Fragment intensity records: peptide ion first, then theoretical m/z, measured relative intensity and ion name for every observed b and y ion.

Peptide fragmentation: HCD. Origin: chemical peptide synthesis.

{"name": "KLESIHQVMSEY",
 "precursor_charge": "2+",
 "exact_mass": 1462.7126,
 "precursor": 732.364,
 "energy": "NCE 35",
 "masses": [182.081, 242.186, 311.124, 354.706, 371.229, 398.156, 418.735, 447.195, 458.261, 468.269, 529.196, 533.789, 571.345, 577.305, 641.827, 708.404, 756.323, 836.462, 893.382, 935.531, 1006.466, 1066.571, 1093.498, 1153.603, 1222.541, 1282.646, 1335.625],
 "heights": [0.340, 0.071, 0.053, 0.111, 0.060, 0.073, 1.000, 0.013, 0.023, 0.422, 0.029, 0.092, 0.083, 0.066, 0.032, 0.285, 0.007, 0.135, 0.037, 0.136, 0.005, 0.067, 0.005, 0.023, 0.013, 0.011, 0.007],
 "annotation": ["y1", "b2", "y2", "b6^2+", "b3", "y3", "b7^2+", "y7^2+", "b4", "b8^2+", "y4", "b9^2+", "b5", "b10^2+", "b11^2+", "b6", "y6", "b7", "y7", "b8", "y8", "b9", "y9", "b10", "y10", "b11", "y11"]}

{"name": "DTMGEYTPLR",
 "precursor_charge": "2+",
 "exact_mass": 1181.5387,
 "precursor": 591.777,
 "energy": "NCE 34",
 "masses": [175.119, 217.082, 288.203, 348.122, 385.256, 405.144, 418.219, 486.303, 534.186, 649.367, 778.409, 835.431, 966.471],
 "heights": [0.550, 0.372, 0.055, 0.019, 0.354, 0.075, 0.012, 0.282, 0.033, 0.568, 0.204, 1.000, 0.285],
 "annotation": ["y1", "b2", "y2", "b3", "y3", "b4", "y7^2+", "y4", "b5", "y5", "y6", "y7", "y8"]}

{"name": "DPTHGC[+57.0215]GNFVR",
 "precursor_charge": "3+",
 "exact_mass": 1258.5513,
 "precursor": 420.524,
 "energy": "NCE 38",
 "masses": [175.119, 213.087, 274.187, 421.256, 473.719, 508.215, 524.243, 535.299, 592.320, 752.351, 809.372, 946.431],
 "heights": [1.000, 0.056, 0.477, 0.540, 0.127, 0.019, 0.018, 0.176, 0.241, 0.107, 0.508, 0.026],
 "annotation": ["y1", "b2", "y2", "y3", "y8^2+", "b5", "y9^2+", "y4", "y5", "y6", "y7", "y8"]}

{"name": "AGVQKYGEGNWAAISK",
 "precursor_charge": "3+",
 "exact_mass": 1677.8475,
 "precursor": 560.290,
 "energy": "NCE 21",
 "masses": [129.066, 147.113, 228.134, 234.145, 245.155, 324.179, 338.195, 347.229, 356.193, 395.216, 417.211, 418.266, 423.727, 445.722, 484.288, 488.248, 489.303, 502.743, 516.759, 595.783, 598.291, 631.302, 647.351, 662.338, 666.820, 675.382, 704.373, 723.362, 726.367, 766.878, 775.902, 789.425, 804.412, 833.415, 846.447, 890.437, 975.489, 1004.480, 1032.511, 1195.574],
 "heights": [0.066, 0.025, 0.226, 0.174, 0.010, 0.008, 0.110, 0.082, 0.102, 0.071, 0.080, 0.213, 0.057, 0.059, 0.028, 0.015, 0.527, 0.179, 0.016, 0.201, 0.096, 0.091, 0.049, 0.350, 0.062, 0.363, 0.044, 0.062, 1.000, 0.030, 0.299, 0.096, 0.392, 0.151, 0.139, 0.081, 0.009, 0.173, 0.037, 0.014],
 "annotation": ["b2", "y1", "b3", "y2", "y5^2+", "b6^2+", "y6^2+", "y3", "b4", "y7^2+", "b8^2+", "y4", "y8^2+", "b9^2+", "b5", "y9^2+", "y5", "b10^2+", "y10^2+", "b11^2+", "y11^2+", "b12^2+", "b6", "y12^2+", "b13^2+", "y6", "b7", "b14^2+", "y13^2+", "b15^2+", "y14^2+", "y7", "y15^2+", "b8", "y8", "b9", "y9", "b10", "y10", "y11"]}

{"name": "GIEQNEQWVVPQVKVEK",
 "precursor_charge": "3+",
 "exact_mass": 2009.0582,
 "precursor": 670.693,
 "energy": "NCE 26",
 "masses": [147.113, 171.113, 276.155, 300.155, 365.727, 375.224, 414.253, 428.214, 463.787, 503.319, 513.321, 542.257, 602.387, 606.361, 670.390, 730.446, 734.912, 791.933, 799.358, 827.499, 855.962, 867.962, 920.484, 926.567, 985.437, 1025.635, 1084.506, 1183.574, 1211.715, 1339.773, 1468.816],
 "heights": [0.038, 0.328, 0.035, 0.085, 0.005, 0.032, 0.547, 0.028, 0.204, 0.065, 0.058, 0.021, 0.049, 0.127, 0.122, 0.031, 0.093, 0.344, 0.043, 1.000, 0.245, 0.010, 0.607, 0.253, 0.072, 0.140, 0.057, 0.015, 0.075, 0.021, 0.007],
 "annotation": ["y1", "b2", "y2", "b3", "y6^2+", "y3", "y7^2+", "b4", "y8^2+", "y4", "y9^2+", "b5", "y5", "y10^2+", "y11^2+", "y6", "y12^2+", "y13^2+", "b7", "y7", "y14^2+", "b15^2+", "y15^2+", "y8", "b8", "y9", "b9", "b10", "y10", "y11", "y12"]}

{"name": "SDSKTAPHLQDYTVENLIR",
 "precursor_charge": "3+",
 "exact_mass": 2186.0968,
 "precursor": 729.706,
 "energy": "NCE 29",
 "masses": [175.119, 203.066, 288.203, 290.098, 372.224, 401.287, 412.698, 418.193, 469.241, 515.330, 519.241, 533.270, 590.278, 590.783, 625.822, 644.373, 672.315, 687.331, 722.839, 743.441, 750.894, 772.373, 799.420, 824.390, 834.939, 844.489, 885.463, 893.916, 937.474, 949.510, 993.026, 1007.552, 1122.579, 1180.559, 1250.638, 1363.722],
 "heights": [0.307, 0.306, 0.083, 0.078, 0.060, 0.038, 1.000, 0.066, 0.324, 0.330, 0.148, 0.355, 0.205, 0.592, 0.046, 0.585, 0.248, 0.132, 0.117, 0.516, 0.296, 0.061, 0.936, 0.387, 0.322, 0.662, 0.967, 0.047, 0.156, 0.145, 0.267, 0.538, 0.768, 0.037, 0.579, 0.244],
 "annotation": ["y1", "b2", "y2", "b3", "y6^2+", "y3", "b8^2+", "b4", "b9^2+", "y4", "b5", "b10^2+", "b6", "b11^2+", "y10^2+", "y5", "b12^2+", "b7", "b13^2+", "y6", "y12^2+", "b14^2+", "y13^2+", "b8", "y14^2+", "y7", "y15^2+", "b16^2+", "b9", "y16^2+", "y17^2+", "y8", "y9", "b11", "y10", "y11"]}

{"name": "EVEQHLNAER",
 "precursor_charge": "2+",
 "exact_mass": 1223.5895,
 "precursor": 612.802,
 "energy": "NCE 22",
 "masses": [175.119, 229.118, 434.225, 489.242, 498.746, 548.281, 602.326, 623.278, 736.362, 739.385, 867.443, 996.486, 1050.485],
 "heights": [0.733, 0.246, 0.277, 0.419, 0.946, 0.737, 0.828, 0.276, 0.890, 1.000, 0.284, 0.385, 0.340],
 "annotation": ["y1", "b2", "y7^2+", "y4", "y8^2+", "y9^2+", "y5", "b5", "b6", "y6", "y7", "y8", "b9"]}

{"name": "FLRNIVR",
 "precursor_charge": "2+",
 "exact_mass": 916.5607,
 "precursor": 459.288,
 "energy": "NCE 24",
 "masses": [175.119, 261.160, 274.187, 322.698, 329.211, 372.232, 385.753, 387.271, 417.261, 501.314, 531.304, 644.388, 743.456],
 "heights": [1.000, 0.076, 0.056, 0.033, 0.020, 0.048, 0.044, 0.043, 0.071, 0.147, 0.031, 0.210, 0.788],
 "annotation": ["y1", "b2", "y2", "b5^2+", "y5^2+", "b6^2+", "y6^2+", "y3", "b3", "y4", "b4", "b5", "b6"]}